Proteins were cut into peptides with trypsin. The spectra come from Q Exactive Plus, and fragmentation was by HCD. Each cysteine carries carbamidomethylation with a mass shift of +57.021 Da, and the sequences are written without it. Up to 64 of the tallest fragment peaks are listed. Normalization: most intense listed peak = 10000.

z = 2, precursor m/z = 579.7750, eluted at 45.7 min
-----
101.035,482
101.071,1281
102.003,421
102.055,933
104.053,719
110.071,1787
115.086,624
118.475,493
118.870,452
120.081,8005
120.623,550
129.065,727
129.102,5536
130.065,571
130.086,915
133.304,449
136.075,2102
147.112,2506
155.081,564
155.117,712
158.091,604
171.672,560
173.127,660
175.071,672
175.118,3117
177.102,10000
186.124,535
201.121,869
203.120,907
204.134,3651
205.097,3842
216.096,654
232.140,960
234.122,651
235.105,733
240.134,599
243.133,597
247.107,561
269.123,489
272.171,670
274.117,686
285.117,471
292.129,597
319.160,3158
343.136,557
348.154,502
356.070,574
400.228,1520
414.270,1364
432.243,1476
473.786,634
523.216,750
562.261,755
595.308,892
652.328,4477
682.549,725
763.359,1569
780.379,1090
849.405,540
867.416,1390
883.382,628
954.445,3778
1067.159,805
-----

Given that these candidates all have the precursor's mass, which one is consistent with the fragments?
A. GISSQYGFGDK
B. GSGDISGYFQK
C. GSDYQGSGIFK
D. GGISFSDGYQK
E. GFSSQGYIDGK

GFSSQGYIDGK, labeled E. The number of matched b and y ions is 2 for A, 1 for B, 1 for C, 1 for D and 11 for E.

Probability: 99%
Assigned peaks:
  177.102 a2
  120.081 F immonium
  129.102 y1-H2O
  652.328 y6
  205.097 b2
  954.445 y9
  204.134 y2
  319.160 y3
  147.112 y1
  136.075 Y immonium
  763.359 y7-NH3
  432.243 y4
  867.416 y8
  101.071 Q immonium
  780.379 y7
  130.086 y1-NH3
  595.308 y5
  235.105 internal FS
  274.117 b3-H2O
  175.071 internal SS
  216.096 internal SQ
  292.129 b3
  849.405 y8-H2O
  186.124 y2-H2O